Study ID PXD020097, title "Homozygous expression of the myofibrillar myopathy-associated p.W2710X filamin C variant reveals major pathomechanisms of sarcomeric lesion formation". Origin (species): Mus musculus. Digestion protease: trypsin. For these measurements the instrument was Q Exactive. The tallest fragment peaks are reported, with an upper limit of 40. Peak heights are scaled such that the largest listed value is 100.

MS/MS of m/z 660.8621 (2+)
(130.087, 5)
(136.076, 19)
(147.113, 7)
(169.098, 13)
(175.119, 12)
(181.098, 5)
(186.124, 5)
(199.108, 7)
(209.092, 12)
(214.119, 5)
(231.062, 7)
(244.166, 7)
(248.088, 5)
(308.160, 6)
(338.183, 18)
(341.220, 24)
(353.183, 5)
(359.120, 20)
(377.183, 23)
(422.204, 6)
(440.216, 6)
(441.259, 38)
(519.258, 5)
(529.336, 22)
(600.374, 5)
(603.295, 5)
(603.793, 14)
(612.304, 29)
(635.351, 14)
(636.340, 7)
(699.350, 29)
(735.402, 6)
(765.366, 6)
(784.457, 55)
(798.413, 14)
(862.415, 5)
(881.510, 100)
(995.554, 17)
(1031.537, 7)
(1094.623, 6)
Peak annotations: y1 +K at 147.113, y5 at 529.336, y6 +A at 600.374, y8 +PS at 784.457, y9 +P at 881.510, y9^2 at 441.259, y10 +N at 995.554, y11 +V at 1094.623, b4 at 440.216, y1-17 at 130.087, b2-18 at 209.092, b3-18 at 308.160, b4-18 at 422.204, b5-18 at 519.258, a2 at 199.108, AP internal at 169.098, VN-28 internal at 186.124, VN internal at 214.119, PPSA internal at 353.183
ID: EPVNPPSAPSVVK (confidence 99%)
Mods: none | Calculated monoisotopic mass: 1319.7085 Da | Bonds covered: 7 of 12 | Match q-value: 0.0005 | Source protein: Titin (Ttn, A2ASS6) | Protein positions: 30038-30050 | Precursor neutral mass: 1319.710 Da